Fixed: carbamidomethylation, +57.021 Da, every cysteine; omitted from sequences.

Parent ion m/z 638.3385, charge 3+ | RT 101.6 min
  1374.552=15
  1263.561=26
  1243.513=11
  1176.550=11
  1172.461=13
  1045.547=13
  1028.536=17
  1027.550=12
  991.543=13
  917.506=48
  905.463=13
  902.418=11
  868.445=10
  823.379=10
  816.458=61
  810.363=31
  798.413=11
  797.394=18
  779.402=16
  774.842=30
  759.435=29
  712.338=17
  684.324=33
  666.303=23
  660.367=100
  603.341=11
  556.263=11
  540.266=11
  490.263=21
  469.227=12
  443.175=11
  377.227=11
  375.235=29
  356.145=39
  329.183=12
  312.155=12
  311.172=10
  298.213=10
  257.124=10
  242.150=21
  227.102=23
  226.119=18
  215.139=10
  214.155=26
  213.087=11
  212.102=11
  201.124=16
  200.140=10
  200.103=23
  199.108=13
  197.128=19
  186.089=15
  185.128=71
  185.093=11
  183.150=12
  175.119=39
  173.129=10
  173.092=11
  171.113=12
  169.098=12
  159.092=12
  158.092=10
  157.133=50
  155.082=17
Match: QLSPEELAQTGVGLDTVR [near certain, 99%]
Molecular formula: C81H137N23O30
Calculated monoisotopic mass: 1911.9902 Da
Error: +1.8 ppm
Intensity explained: 64%
Backbone bonds with an ion: 12 of 17
From protein: O-acetylhomoserine/O-acetylserine sulfhydrylase (metY, Q1LEF8)
Measured neutral mass: 1911.994 Da
Order not fixed by the main ion series: Q1-L2, P4-E6, L7-A8, T16-V17
Identified fragments: 175.119: y1 | 375.235: y3 | 490.263: y4 | 603.341: y5 | 660.367: y6 | 759.435: y7 | 816.458: y8 | 917.506: y9 | 242.150: b2 | 329.183: b3 | 684.324: b6 | 868.445: b8 | 158.092: y1-NH3 | 1027.550: y10-H2O | 1028.536: y10-NH3 | 311.172: b3-H2O | 312.155: b3-NH3 | 666.303: b6-H2O | 214.155: a2 | 157.133: internal LA-CO | 171.113: internal GL | 173.129: internal LS-CO | 185.093: internal SP | 185.128: internal LA | 199.108: internal PE-CO | 200.103: internal AQ | 201.124: internal LS | 227.102: internal PE | 356.145: internal PEE | 443.175: internal SPEE | 469.227: internal PEEL | 540.266: internal PEELA

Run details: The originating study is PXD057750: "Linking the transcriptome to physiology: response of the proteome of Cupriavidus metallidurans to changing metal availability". Taxonomy: Cupriavidus metallidurans CH34. Protease used: trypsin. Note that the data were acquired on Orbitrap Exploris 480 with HCD fragmentation.